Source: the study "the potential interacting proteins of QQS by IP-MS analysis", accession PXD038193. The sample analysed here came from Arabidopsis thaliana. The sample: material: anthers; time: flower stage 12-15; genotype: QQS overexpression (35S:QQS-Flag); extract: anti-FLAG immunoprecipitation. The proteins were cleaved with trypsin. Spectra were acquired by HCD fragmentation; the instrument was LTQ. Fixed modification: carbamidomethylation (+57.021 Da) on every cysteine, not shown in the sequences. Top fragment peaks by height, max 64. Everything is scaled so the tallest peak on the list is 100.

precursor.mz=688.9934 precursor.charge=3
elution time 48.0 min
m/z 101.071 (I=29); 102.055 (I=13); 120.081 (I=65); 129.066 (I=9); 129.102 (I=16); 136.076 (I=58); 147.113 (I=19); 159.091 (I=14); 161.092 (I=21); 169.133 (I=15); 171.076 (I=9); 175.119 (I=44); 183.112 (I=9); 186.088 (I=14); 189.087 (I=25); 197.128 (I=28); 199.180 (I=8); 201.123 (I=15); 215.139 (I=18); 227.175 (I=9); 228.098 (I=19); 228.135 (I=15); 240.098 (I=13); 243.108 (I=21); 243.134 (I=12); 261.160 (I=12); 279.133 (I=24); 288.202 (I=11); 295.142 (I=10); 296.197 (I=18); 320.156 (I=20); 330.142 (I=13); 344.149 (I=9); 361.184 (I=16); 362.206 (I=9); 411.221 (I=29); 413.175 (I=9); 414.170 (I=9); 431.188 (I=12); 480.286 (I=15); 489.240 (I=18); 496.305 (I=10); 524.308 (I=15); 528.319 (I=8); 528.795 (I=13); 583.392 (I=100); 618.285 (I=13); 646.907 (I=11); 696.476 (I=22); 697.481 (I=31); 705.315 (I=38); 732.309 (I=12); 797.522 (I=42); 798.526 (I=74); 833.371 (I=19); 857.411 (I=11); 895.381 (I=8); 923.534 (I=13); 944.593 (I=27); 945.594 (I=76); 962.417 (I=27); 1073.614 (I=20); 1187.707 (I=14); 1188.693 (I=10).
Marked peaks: 175.12 = y1, 361.18 = y3, 489.24 = y4, 618.29 = y5, 705.32 = y6, 833.37 = y7, 962.42 = y8, 201.12 = b2, 857.41 = b7, 183.11 = b2-H2O, 101.07 = immonium Q, 102.06 = immonium E, 120.08 = immonium F, 159.09 = immonium W
Peptide matches:
#1 VTQWNLDFVEQSEQADR (confidence 99%)
Calculated mass: 2063.9548 Da | Precursor mass error: +1.7 ppm | Intensity explained: 24% | Bonds covered: 9 of 16 | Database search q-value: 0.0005